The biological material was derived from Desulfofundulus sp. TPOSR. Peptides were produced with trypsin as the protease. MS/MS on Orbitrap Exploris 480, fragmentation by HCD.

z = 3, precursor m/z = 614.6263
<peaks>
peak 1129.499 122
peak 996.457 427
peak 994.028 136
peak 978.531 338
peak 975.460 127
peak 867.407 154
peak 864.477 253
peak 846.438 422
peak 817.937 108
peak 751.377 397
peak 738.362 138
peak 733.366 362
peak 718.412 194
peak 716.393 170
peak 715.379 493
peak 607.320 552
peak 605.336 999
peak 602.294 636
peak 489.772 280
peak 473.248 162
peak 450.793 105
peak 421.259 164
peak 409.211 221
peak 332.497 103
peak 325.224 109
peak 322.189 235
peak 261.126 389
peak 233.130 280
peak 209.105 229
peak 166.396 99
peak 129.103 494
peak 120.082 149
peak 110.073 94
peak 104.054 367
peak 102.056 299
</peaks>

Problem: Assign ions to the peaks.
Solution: 602.29 -> y5, 607.32 -> b5, 715.38 -> y6, 996.46 -> b8, 104.05 -> imm M, 102.06 -> imm E, 473.25 -> y4, 867.41 -> b7, 738.36 -> b6, 975.46 -> y8, 110.07 -> imm H

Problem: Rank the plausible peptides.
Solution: HILNEMEEMIENSPR
Posterior probability: 99%

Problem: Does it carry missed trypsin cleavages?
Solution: It has none.

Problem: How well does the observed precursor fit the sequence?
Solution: The calculated value is m/z 614.6222, and the resulting error is +6.7 ppm.